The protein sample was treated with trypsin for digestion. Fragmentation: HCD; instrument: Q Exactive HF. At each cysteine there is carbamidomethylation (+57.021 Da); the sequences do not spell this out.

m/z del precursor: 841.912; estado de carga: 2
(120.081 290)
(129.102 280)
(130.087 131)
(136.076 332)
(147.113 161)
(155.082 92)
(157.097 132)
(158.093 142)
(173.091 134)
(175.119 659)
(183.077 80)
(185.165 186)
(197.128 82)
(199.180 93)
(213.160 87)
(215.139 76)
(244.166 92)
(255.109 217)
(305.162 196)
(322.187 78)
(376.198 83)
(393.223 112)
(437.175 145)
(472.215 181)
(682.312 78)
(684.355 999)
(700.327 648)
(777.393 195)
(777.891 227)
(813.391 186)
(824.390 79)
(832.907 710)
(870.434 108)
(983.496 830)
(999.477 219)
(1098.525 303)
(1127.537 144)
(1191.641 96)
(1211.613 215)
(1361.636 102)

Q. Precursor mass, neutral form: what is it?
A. Using (m/z − 1.00728) × 2, the mass is 1681.809 Da.

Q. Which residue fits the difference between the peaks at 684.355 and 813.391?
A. Subtraction gives 129.036, which matches the residue mass of glutamate (E) (129.043).

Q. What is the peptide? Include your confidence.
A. EADRIDGIEQYAFR [99%]

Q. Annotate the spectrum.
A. 120.081 (imm. F); 136.076 (imm. Y); 158.093 (y1-NH3); 173.091 (a2); 175.119 (y1); 183.077 (b2-H2O); 305.162 (y2-NH3); 322.187 (y2); 376.198 (y3-NH3); 393.223 (y3); 472.215 (b4); 682.312 (b6-H2O); 684.355 (y5); 700.327 (b6); 777.393 (y13 2+); 777.891 (y13 2+ isotope); 813.391 (y6); 832.907 (precursor-H2O 2+); 870.434 (b8); 983.496 (y8); 999.477 (b9); 1098.525 (y9); 1127.537 (b10); 1211.613 (y10); 1361.636 (b12)